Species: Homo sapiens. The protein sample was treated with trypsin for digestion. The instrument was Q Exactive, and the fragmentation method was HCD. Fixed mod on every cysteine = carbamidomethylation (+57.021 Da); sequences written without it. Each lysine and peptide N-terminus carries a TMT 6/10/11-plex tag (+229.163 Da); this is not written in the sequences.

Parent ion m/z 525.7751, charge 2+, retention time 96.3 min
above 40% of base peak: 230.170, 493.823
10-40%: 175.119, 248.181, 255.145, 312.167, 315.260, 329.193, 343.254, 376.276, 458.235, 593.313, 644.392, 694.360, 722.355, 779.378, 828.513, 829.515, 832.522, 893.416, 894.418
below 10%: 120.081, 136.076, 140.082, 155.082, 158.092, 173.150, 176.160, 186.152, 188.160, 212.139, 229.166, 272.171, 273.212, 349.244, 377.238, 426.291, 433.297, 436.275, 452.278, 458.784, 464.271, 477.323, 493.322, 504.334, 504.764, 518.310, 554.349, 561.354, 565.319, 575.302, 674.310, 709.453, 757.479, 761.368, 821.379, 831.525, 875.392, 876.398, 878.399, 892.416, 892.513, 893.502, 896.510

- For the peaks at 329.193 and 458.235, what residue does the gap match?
  Taking the difference yields 129.042, in agreement with glutamate (E), residue mass 129.043.

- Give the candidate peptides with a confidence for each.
  FSEEGPR
Probability correct: 99%

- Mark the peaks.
  whole tag 230.170, y3 329.193, b3 593.313, b4 722.355, y2-NH3 255.145, b5 779.378, y1 175.119, y4 458.235, y3-NH3 312.167, a4 694.360, b1 377.238, y6 674.310, y1-NH3 158.092, b2 464.271, a3 565.319, a1 349.244, y2 272.171, imm(F) 120.081, b5-H2O 761.368, a2 436.275, b3-H2O 575.302

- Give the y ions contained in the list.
  y1, y2, y3, y4 and y6.

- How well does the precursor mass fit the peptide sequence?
  The calculated m/z is 525.7745, so the error is +1.1 ppm.

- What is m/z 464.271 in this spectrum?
  m/z 464.271 is due to b2, that is, the first 2 residues (FS), charge 1+.

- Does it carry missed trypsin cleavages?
  No site was missed.